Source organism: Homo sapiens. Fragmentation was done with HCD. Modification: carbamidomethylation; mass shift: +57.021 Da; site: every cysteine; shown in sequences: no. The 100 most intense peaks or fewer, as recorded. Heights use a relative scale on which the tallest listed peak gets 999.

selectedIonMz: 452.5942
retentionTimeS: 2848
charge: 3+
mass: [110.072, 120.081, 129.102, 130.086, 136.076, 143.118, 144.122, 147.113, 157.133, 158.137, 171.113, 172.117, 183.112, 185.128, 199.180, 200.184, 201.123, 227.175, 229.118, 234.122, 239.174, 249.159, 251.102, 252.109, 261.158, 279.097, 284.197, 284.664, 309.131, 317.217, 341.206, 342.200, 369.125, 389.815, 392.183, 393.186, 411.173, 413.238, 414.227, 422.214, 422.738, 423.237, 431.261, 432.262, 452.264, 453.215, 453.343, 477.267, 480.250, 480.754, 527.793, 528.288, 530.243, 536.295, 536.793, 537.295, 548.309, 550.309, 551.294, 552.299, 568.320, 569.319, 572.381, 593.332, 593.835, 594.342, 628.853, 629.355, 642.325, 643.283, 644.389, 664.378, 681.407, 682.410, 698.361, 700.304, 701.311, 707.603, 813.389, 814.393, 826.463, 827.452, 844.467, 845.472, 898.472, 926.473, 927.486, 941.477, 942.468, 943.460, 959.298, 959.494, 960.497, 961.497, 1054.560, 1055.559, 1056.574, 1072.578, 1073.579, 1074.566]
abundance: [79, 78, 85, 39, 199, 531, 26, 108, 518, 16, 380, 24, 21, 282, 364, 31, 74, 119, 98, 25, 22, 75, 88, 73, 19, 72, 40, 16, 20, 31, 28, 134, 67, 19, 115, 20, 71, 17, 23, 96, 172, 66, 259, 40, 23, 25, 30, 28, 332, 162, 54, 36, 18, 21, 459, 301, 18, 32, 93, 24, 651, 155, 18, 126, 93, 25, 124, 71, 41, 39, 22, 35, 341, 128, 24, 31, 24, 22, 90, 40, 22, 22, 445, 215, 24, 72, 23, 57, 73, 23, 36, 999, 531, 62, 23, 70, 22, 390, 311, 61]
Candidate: VAILDYIHNGLK
Conf.: confident
Mods: none
Formula: C63H102N16O17
Monoisotopic mass: 1354.7609 Da
Share of listed intensity explained: 89%
Bond coverage: 10 of 11
Protein: Ubiquitin carboxyl-terminal hydrolase 38 (USP38, Q8NB14)
Species: Homo sapiens
Precursor neutral mass: 1354.761 Da
Fragment assignments:
110.07: imm(H)
129.10: y1-H2O
130.09: y1-NH3
136.08: imm(Y)
143.12: a2
144.12: a2 iso1
147.11: y1
157.13: AI-CO internal
158.14: AI-CO internal iso1
171.11: b2
172.12: b2 iso1
185.13: AI internal
199.18: IL-CO internal
200.18: IL-CO internal iso1
201.12: LD-CO internal
227.18: IL internal
229.12: LD internal
251.10: DY-CO internal
252.11: HN internal
279.10: DY internal
284.20: b3
284.66: y5++
309.13: HNG internal
317.22: y3
341.21: y6++
342.20: ILD internal
392.18: LDY internal
393.19: LDY internal iso1
413.24: AILD internal
422.21: IHNG internal
422.74: y7++
423.24: y7++ iso1
431.26: y4
432.26: y4 iso1
480.25: y8++
480.75: y8++ iso1
527.79: y9-H2O++
536.79: y9++
537.30: y9++ iso1
551.29: y5-NH3
552.30: y5-NH3 iso1
568.32: y5
569.32: y5 iso1
593.33: y10++
593.84: y10++ iso1
594.34: y10++ iso2
628.85: y11++
629.36: y11++ iso1
664.38: y6-NH3
681.41: y6
682.41: y6 iso1
844.47: y7
845.47: y7 iso1
941.48: y8-H2O
942.47: y8-NH3
959.49: y8
960.50: y8 iso1
961.50: y8 iso2
1054.56: y9-H2O
1055.56: y9-NH3
1072.58: y9
1073.58: y9 iso1